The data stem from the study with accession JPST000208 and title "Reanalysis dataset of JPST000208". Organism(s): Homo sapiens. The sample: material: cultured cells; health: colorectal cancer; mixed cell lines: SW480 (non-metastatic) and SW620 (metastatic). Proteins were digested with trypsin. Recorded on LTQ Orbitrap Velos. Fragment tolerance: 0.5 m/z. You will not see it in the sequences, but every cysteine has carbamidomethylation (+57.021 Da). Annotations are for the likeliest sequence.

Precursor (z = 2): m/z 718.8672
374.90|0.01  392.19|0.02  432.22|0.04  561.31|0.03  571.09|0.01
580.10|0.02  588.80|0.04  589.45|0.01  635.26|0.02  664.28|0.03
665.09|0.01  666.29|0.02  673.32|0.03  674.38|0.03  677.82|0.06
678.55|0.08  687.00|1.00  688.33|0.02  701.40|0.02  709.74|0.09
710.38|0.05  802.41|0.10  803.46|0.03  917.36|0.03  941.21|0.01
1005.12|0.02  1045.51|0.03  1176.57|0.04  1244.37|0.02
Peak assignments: 802.41 is y6, 709.74 is precursor-H2O²⁺, 588.80 is y9²⁺, 432.22 is y3, 1176.57 is y9, 674.38 is y5, 917.36 is y7, 803.46 is y6 isotope, 1045.51 is y8, 561.31 is y4, 635.26 is b5
Suggested sequence: M(+15.99)IMQDKLEKER [0.98]
Chemical formula: C59H105N17O20S2
Monoisotopic mass: 1435.7163 Da
Precursor error: +2.5 ppm
Backbone bonds with an ion: 7 of 10
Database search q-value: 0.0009
Order not shown by the fragments: M1-I2, K9-R11